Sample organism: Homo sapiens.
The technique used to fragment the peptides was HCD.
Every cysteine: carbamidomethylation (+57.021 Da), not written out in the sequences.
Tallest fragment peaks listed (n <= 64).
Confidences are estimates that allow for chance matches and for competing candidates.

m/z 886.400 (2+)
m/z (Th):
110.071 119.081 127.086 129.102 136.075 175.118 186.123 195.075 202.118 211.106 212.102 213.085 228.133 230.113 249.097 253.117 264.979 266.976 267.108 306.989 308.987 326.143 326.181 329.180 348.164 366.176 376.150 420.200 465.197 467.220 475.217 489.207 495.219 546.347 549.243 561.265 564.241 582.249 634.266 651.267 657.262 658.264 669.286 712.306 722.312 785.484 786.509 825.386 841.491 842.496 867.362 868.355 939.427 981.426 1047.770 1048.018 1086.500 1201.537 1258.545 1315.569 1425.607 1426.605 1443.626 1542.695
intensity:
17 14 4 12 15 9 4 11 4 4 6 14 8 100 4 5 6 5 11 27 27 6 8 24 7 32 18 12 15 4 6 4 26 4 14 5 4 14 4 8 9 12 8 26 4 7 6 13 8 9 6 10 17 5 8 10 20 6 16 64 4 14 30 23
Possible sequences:
1) TQVQGGDFNLYENMR (90%)
Modifications: none
Chemical formula: C75H114N22O26S
Calculated monoisotopic mass: 1770.7995 Da
Backbone bonds with an ion: 12 of 14
Order not shown by the fragments: T1-Q2, N13-M14
Ions assigned: 136.08 (imm. Y) | 175.12 (y1) | 202.12 (a2) | 212.10 (b2-H2O) | 213.09 (b2-NH3) | 228.13 (int. QV) | 230.11 (b2) | 329.18 (b3) | 420.20 (y3) | 549.24 (y4) | 669.29 (b7-NH3) | 712.31 (y5) | 722.31 (y12++) | 825.39 (y6) | 939.43 (y7) | 1086.50 (y8) | 1201.54 (y9) | 1258.55 (y10) | 1315.57 (y11) | 1425.61 (y12-H2O) | 1426.61 (y12-NH3) | 1443.63 (y12) | 1542.70 (y13)